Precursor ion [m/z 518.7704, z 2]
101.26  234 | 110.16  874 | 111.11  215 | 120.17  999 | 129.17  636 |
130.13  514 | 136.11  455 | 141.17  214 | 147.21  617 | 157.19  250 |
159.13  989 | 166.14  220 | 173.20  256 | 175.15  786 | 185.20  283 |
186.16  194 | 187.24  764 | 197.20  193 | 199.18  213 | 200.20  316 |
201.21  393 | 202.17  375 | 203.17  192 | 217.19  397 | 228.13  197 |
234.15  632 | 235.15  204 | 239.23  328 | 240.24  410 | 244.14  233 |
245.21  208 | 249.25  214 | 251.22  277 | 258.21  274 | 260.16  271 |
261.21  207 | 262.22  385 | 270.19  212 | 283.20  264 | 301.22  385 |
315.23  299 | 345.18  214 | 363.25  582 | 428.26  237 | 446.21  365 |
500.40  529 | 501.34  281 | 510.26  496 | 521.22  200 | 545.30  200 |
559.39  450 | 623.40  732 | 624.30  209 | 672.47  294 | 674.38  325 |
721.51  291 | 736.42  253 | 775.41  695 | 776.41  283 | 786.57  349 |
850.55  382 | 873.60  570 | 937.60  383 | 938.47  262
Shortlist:
#1 VSNLLM(ox)TDK (0.99)
Chemical formula: C43H77N11O16S
Intensity explained: 36%
Bond coverage: 8 of 8
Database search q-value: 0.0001
Source protein: Cyclin-dependent kinase 10 (LOC409462, A0A7M7R3N6)
Taxon: Apis mellifera
Observed mass: 1035.526 Da
Stretches of unproven order: none
What each peak is:
101.26  234 unassigned | 110.16  874 unassigned | 111.11  215 unassigned | 120.17  999 unassigned | 129.17  636 y1-H2O |
130.13  514 unassigned | 136.11  455 unassigned | 141.17  214 unassigned | 147.21  617 y1 | 157.19  250 unassigned |
159.13  989 a2 | 166.14  220 unassigned | 173.20  256 unassigned | 175.15  786 unassigned | 185.20  283 unassigned |
186.16  194 unassigned | 187.24  764 b2 | 197.20  193 unassigned | 199.18  213 unassigned | 200.20  316 unassigned |
201.21  393 unassigned | 202.17  375 unassigned | 203.17  192 unassigned | 217.19  397 unassigned | 228.13  197 unassigned |
234.15  632 unassigned | 235.15  204 unassigned | 239.23  328 unassigned | 240.24  410 unassigned | 244.14  233 unassigned |
245.21  208 unassigned | 249.25  214 unassigned | 251.22  277 unassigned | 258.21  274 unassigned | 260.16  271 unassigned |
261.21  207 unassigned | 262.22  385 y2 | 270.19  212 unassigned | 283.20  264 b3-H2O | 301.22  385 b3 |
315.23  299 unassigned | 345.18  214 unassigned | 363.25  582 y3 | 428.26  237 unassigned | 446.21  365 unassigned |
500.40  529 unassigned | 501.34  281 unassigned | 510.26  496 y4 | 521.22  200 unassigned | 545.30  200 unassigned |
559.39  450 unassigned | 623.40  732 y5 | 624.30  209 y5 isotope | 672.47  294 unassigned | 674.38  325 b6 |
721.51  291 unassigned | 736.42  253 y6 | 775.41  695 b7 | 776.41  283 b7 isotope | 786.57  349 unassigned |
850.55  382 y7 | 873.60  570 unassigned | 937.60  383 y8 | 938.47  262 y8 isotope

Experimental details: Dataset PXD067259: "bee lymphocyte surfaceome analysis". The analysed material came from Apis mellifera. Hemolymph hemocytes pelleted, washed with EDTA-DPBS or EDTA-ABC, cell-surface shaving with trypsin 1 h at 37°C, supernatant further digested 16 h, Omix tip cleanup; nano LC (uPAC column) on Orbitrap Exploris 240, 60 min DDA shotgun. Recorded for this sample: material: hemocytes; extract: cell-surface tryptic shaving peptides. The enzyme used for digestion was trypsin. Fragmentation by HCD; spectra measured on Orbitrap Exploris 240. The fragment scans are low resolution (about ±0.5 m/z).